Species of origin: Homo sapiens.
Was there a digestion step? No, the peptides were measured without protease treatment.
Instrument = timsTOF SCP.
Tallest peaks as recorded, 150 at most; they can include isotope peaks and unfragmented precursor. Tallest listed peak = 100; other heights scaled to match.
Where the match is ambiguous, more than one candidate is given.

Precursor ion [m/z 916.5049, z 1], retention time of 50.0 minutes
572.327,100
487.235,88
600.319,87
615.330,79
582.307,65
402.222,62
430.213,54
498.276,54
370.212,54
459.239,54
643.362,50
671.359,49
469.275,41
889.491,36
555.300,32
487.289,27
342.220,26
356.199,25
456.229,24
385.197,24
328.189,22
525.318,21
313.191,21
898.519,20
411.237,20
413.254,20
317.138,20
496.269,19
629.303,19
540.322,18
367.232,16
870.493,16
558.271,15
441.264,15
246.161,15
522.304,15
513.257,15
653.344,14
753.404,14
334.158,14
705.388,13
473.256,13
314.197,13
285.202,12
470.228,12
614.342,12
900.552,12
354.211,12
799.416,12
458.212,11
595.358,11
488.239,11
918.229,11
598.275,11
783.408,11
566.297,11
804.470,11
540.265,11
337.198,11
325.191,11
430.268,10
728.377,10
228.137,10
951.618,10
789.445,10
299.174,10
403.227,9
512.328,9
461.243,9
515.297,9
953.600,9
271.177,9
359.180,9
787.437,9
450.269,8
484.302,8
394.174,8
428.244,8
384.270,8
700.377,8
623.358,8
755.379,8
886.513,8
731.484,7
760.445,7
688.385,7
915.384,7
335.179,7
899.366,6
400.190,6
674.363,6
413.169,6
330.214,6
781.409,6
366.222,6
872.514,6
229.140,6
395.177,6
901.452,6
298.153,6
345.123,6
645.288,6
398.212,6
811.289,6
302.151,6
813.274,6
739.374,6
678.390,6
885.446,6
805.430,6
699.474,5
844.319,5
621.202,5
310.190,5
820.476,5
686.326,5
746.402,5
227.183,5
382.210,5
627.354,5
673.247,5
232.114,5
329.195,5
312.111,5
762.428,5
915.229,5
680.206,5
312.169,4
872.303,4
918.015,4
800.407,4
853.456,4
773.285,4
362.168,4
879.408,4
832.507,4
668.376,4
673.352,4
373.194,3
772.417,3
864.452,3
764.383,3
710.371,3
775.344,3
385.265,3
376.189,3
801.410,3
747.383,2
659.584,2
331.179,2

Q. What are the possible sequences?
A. GLMGAGIAQV
Assignment confidence: very strong

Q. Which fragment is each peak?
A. y2-H2O at 228.14, y3-H2O at 299.17, b3 at 302.15, internal IAQ at 313.19, a4 at 331.18, b4 at 359.18, internal GIAQ at 370.21, internal LMGA at 373.19, a5 at 402.22, a5 M+1 at 403.23, b5 at 430.21, y4 at 430.27, a6 at 459.24, b6 at 487.24, y5 at 487.29, b6 M+1 at 488.24, a7 at 572.33, b7-H2O at 582.31, b7 at 600.32, a8 at 643.36, b8-H2O at 653.34, b8 at 671.36, b9-H2O at 781.41, b9 at 799.42, b9 M+1 at 800.41, b9 M+2 at 801.41

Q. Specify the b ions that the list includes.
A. b3, b4, b5, b6, b7, b8 and b9.

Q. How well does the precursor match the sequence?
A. Compared with the calculated m/z (916.4921), the error amounts to +14.0 ppm.

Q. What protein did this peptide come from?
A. Hydroxyacyl-coenzyme A dehydrogenase, mitochondrial (HADH, Q16836), residues 36 to 45; it is shared, with other genes numbering 1.

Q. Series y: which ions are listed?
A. y4 and y5.